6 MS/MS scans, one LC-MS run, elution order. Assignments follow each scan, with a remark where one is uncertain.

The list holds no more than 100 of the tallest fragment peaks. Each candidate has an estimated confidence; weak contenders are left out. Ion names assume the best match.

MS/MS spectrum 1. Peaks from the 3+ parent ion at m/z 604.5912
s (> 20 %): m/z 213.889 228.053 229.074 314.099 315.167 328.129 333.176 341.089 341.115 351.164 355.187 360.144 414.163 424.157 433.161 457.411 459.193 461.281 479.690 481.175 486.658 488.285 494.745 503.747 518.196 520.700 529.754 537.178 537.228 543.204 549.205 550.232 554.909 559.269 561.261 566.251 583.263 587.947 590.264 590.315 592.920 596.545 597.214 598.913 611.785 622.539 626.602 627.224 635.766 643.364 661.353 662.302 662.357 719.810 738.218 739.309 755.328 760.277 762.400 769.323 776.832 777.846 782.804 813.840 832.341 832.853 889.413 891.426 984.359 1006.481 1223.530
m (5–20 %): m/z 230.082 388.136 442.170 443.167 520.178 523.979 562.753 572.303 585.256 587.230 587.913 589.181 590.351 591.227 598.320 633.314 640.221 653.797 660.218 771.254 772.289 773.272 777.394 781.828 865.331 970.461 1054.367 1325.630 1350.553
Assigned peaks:
| m/z | ion |
|---|---|
| 315.167 | y3-H2O |
| 333.176 | y3 |
| 433.161 | N[Deamidated]TTD internal |
| 461.281 | y4 |
| 503.747 | y9^2+ |
| 561.261 | y10^2+ |
| 572.303 | y5-H2O |
| 590.315 | y5 |
| 598.913 | precursor-NH3^3+ |
| 611.785 | y11^2+ |
| 653.797 | y12-NH3^2+ |
| 661.353 | y6 |
| 662.302 | y12^2+ |
| 719.810 | y13^2+ |
| 762.400 | y7 |
| 776.832 | y14^2+ |
| 832.341 | y15-NH3^2+ |
| 891.426 | y8 |
| 1006.481 | y9 |
Rank 1: MQNN[Deamidated]TTDDETAEKEGK
Assignment confidence: very likely, 85%
Other possibilities: MQN[Deamidated]NTTDDETAEKEGK, long shot, 10%
Localization is not certain.
Modifications: deamidation on N4
Theoretical neutral mass: 1810.7527 Da
Bonds covered: 12 of 15
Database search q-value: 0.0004

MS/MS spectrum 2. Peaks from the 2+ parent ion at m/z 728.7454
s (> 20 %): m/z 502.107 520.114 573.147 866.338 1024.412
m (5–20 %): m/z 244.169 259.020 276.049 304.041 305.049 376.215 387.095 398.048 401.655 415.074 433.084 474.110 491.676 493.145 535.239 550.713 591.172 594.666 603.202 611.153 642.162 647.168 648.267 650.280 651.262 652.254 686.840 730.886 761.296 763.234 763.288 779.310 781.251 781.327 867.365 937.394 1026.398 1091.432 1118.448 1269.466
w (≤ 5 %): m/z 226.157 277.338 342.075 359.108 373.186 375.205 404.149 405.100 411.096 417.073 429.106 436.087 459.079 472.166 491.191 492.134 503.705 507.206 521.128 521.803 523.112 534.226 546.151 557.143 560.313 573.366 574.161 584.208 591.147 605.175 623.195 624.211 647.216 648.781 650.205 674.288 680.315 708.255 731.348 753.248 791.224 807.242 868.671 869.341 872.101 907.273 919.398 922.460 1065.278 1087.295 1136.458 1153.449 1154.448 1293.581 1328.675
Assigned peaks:
| m/z | ion |
|---|---|
| 226.157 | y2-H2O |
| 244.169 | y2 |
| 276.049 | a2 |
| 304.041 | b2 |
| 375.205 | y3 |
| 415.074 | b3-H2O |
| 433.084 | b3 |
| 502.107 | b4-H2O |
| 503.705 | y9-H2O^2+ |
| 520.114 | b4 |
| 535.239 | y4 |
| 573.147 | b5-H2O |
| 591.147 | b5 |
| 761.296 | y6-H2O |
| 779.310 | y6 |
| 807.242 | b7 |
| 866.338 | y7 |
| 937.394 | y8 |
| 1024.412 | y9 |
| 1153.449 | y10 |
Rank 1: C[Pyro-carbamidomethyl]C[Carbamidomethyl]ESASEDC[Carbamidomethyl]MPK
Assignment confidence: very likely, 90%
Modifications: cyclised carbamidomethylation on C1, carbamidomethylation on C2 and carbamidomethylation on C9
Theoretical neutral mass: 1455.4775 Da
Bonds covered: 9 of 11
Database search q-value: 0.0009

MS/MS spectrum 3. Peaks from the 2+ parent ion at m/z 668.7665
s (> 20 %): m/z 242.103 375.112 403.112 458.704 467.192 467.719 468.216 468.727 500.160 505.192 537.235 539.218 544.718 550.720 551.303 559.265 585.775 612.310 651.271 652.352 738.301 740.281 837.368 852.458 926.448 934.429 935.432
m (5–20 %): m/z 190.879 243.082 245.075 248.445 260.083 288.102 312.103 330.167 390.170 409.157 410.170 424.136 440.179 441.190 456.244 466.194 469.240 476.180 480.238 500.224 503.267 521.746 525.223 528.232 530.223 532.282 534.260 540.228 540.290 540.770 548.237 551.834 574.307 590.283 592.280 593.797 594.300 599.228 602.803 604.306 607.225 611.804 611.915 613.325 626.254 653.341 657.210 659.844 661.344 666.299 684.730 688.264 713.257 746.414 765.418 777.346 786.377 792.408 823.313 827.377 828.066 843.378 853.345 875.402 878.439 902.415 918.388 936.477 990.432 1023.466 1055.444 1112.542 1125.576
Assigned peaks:
| m/z | ion |
|---|---|
| 243.082 | b2 |
| 375.112 | a3 |
| 403.112 | b3 |
| 458.704 | y8-H2O^2+ |
| 466.194 | y3 |
| 467.719 | y8^2+ |
| 469.240 | PVSNA internal |
| 500.160 | b4 |
| 537.235 | y4 |
| 539.218 | y9-NH3^2+ |
| 599.228 | b5 |
| 651.271 | y5 |
| 738.301 | y6 |
| 837.368 | y7 |
| 853.345 | b8-H2O |
| 934.429 | y8 |
| 935.432 | y8 M+1 |
Rank 1: C[Pyro-carbamidomethyl]VC[Carbamidomethyl]PVSNAMC[Carbamidomethyl]R
Assignment confidence: likely, 75%
Other possibilities: something unlisted, long shot, 25%

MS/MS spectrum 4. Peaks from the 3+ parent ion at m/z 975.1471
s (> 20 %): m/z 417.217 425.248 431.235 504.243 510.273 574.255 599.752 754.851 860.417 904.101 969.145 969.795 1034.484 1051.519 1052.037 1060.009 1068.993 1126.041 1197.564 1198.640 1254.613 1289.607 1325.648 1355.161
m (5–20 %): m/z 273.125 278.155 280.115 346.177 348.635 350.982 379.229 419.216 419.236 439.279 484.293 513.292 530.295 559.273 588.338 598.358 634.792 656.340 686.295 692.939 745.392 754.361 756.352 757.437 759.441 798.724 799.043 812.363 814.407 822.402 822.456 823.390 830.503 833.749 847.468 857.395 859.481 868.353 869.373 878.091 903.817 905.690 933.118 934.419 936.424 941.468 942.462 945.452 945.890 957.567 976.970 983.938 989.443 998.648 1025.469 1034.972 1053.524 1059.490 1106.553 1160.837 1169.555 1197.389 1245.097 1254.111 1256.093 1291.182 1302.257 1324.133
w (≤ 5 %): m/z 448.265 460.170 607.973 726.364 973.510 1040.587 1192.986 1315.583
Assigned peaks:
| m/z | ion |
|---|---|
| 278.155 | y2 |
| 346.177 | b3 |
| 417.217 | b4 |
| 530.295 | b5 |
| 656.340 | b7-H2O |
| 754.361 | y12^2+ |
| 822.402 | y6 |
| 869.373 | y14^2+ |
| 969.145 | precursor-H2O^3+ |
| 983.938 | y16^2+ |
| 1040.587 | b11-H2O |
| 1051.519 | b20^2+ |
| 1060.009 | y18-H2O^2+ |
| 1068.993 | y18^2+ |
| 1197.564 | y21^2+ |
| 1245.097 | y22-H2O^2+ |
| 1254.111 | y22^2+ |
| 1289.607 | y23^2+ |
| 1355.161 | y24^2+ |
Rank 1: TLMALGSLAVTKN[Deamidated]DGHYRGDPNWFMK
Assignment confidence: long shot, 35%
Other possibilities: something unlisted, likely, 65%

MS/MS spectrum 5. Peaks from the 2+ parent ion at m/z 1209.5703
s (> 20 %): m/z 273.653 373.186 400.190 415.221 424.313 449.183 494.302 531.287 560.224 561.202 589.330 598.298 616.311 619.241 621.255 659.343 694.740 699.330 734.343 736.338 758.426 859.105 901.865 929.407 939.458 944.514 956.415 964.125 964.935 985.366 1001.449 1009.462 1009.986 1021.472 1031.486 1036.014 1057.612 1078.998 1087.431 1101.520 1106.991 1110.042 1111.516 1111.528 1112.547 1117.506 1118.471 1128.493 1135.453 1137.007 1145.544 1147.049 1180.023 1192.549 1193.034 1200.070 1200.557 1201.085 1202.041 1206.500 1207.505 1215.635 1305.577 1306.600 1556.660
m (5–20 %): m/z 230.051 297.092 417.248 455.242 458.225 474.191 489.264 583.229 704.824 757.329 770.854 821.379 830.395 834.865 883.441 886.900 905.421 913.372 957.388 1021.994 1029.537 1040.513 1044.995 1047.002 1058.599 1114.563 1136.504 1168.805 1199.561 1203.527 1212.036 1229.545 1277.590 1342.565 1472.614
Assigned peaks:
| m/z | ion |
|---|---|
| 400.190 | b4 |
| 417.248 | y3 |
| 531.287 | y4 |
| 560.224 | b5 |
| 659.343 | y5 |
| 758.426 | y6 |
| 944.514 | y8 |
| 956.415 | b9 |
| 1036.014 | y19-H2O^2+ |
| 1044.995 | y19^2+ |
| 1057.612 | y9 |
| 1200.070 | precursor-H2O^2+ |
| 1200.557 | precursor-NH3^2+ |
| 1342.565 | b13-H2O |
Rank 1: AQEAC[Carbamidomethyl]GPLEMDSALSVVQNLER with an M+1 precursor
Assignment confidence: long shot, 35%
Other possibilities: AQ[Deamidated]EAC[Carbamidomethyl]GPLEMDSALSVVQNLER, long shot, 25%; something unlisted, toss-up, 40%
Either deamidation, or the instrument picked a heavier isotope.

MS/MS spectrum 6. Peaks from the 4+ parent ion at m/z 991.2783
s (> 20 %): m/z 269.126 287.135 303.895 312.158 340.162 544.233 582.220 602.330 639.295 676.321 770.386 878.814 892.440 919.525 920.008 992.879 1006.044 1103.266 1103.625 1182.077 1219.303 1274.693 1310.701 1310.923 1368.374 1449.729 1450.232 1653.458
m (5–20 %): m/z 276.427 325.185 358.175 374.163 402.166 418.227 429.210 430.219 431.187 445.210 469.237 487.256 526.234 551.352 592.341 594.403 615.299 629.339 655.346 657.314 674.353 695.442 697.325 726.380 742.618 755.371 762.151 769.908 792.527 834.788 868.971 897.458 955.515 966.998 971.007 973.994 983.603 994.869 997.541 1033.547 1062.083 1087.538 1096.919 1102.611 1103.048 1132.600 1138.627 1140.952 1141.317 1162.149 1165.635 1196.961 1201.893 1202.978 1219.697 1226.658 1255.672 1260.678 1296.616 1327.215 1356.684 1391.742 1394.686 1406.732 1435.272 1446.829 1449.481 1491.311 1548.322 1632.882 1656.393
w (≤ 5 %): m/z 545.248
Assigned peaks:
| m/z | ion |
|---|---|
| 269.126 | b3-H2O |
| 287.135 | b3 |
| 340.162 | b4-H2O |
| 358.175 | b4 |
| 429.210 | b5 |
| 526.234 | b6-H2O |
| 544.233 | b6 |
| 629.339 | y10^2+ |
| 657.314 | b7 |
| 769.908 | y13^2+ |
| 868.971 | y15^2+ |
| 1062.083 | y19^2+ |
| 1102.611 | y30^3+ |
| 1162.149 | y21^2+ |
| 1394.686 | b14-NH3 |
| 1491.311 | y27^2+ |
| 1548.322 | y28^2+ |
Rank 1: [Carbamyl]-VGSAADIPINISETDLSLLTATVVPPSGREEPC[Carbamidomethyl]LLKR
Assignment confidence: toss-up, 40%
Other possibilities: something unlisted, toss-up, 60%

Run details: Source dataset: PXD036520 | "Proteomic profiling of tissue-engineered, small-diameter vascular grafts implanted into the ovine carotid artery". Biological source: Ovis aries. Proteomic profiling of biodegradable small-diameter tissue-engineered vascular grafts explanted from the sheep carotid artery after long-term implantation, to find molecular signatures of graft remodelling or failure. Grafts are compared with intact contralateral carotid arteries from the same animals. Enzyme used for proteolysis: trypsin. Acquired on timsTOF Pro.